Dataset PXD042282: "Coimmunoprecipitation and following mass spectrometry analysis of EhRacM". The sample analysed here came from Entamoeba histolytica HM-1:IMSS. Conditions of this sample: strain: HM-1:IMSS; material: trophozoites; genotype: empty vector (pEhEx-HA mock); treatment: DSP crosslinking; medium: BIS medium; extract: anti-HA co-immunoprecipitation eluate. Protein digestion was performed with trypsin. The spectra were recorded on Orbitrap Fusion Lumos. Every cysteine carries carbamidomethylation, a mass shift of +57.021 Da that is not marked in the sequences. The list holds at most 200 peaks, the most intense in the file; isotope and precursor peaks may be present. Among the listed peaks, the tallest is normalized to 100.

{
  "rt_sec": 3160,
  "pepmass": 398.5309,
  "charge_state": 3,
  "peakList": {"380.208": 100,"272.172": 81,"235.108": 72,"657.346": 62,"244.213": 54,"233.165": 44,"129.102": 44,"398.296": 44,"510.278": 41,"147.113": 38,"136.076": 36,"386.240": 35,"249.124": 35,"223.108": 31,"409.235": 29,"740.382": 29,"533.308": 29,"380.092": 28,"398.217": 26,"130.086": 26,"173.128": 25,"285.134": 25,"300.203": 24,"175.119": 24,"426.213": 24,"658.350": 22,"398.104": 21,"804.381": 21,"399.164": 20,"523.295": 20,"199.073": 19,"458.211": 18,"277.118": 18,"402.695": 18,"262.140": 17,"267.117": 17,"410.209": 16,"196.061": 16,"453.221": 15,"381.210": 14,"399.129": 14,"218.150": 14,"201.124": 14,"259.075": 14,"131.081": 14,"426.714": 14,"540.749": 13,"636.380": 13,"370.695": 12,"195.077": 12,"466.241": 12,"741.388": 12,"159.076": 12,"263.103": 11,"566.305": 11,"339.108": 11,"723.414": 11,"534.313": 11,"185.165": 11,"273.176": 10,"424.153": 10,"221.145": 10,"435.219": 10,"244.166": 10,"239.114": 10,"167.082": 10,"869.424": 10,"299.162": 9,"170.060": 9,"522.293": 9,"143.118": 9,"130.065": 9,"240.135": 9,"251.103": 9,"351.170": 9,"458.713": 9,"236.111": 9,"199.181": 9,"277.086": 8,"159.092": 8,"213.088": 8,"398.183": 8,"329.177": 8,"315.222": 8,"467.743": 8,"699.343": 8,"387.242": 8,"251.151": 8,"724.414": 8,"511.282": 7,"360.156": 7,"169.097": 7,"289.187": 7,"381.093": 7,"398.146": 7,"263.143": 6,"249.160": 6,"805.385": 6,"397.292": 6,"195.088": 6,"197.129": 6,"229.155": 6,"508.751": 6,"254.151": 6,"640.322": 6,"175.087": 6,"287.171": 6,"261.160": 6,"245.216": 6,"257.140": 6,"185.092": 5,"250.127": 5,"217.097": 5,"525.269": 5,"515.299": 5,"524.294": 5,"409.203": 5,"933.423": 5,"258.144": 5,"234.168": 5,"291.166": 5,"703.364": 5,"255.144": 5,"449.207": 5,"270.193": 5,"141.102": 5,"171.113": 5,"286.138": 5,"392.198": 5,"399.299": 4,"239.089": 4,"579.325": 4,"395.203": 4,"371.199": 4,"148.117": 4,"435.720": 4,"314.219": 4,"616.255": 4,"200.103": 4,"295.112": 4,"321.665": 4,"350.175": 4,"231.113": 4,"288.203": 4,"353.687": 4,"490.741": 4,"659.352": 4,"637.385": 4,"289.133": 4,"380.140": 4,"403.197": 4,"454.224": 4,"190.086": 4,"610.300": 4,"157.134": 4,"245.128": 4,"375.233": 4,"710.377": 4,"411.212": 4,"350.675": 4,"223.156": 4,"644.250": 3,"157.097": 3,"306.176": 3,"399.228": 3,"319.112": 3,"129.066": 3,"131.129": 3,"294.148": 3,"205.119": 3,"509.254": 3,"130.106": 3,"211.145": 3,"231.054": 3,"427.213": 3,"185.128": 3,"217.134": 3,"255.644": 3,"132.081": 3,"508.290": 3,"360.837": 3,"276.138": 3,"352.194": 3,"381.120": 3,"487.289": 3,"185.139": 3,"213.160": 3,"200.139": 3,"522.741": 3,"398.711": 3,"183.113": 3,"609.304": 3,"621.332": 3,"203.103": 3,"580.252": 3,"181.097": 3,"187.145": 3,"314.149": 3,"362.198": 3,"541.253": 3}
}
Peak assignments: 175.119 is y1 +R; 272.172 is y2 +P; 409.235 is y3 +H; 205.119 is y3 2+; 510.278 is y4 +T; 657.346 is y5 +F; 329.177 is y5 2+; 804.381 is y6 +M[+15.9949]; 402.695 is y6 2+; 933.423 is y7 +E; 540.749 is y8 2+ +F; 360.837 is y8 3+; 261.160 is b2 +LF; 255.144 is y2-NH3; 640.322 is y5-NH3; 740.382 is y6-CH4SO; 370.695 is y6-CH4SO 2+; 869.424 is y7-CH4SO; 458.211 is y7-H2O 2+; 508.751 is y8-CH4SO 2+; 233.165 is a2; 424.153 is int FEM[+15.9949]; 234.168 is a2 isotope; 273.176 is y2 isotope; 371.199 is y6-CH4SO 2+ isotope; 403.197 is y6 2+ isotope; 458.713 is y7-H2O 2+ isotope; 509.254 is y8-CH4SO 2+ isotope; 511.282 is y4 isotope; 541.253 is y8 2+ isotope; 658.350 is y5 isotope; 659.352 is y5 2nd isotope; 741.388 is y6-CH4SO isotope; 805.385 is y6 isotope
Candidate: LFEM[+15.9949]FTHPR - 99%
Modified residues: oxidation on M4 | Theoretical neutral mass: 1192.5699 Da | Error: +0.8 ppm | Matched intensity: 24% | Bonds covered: 8 of 8 | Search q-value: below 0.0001 | Taxon: Entamoeba histolytica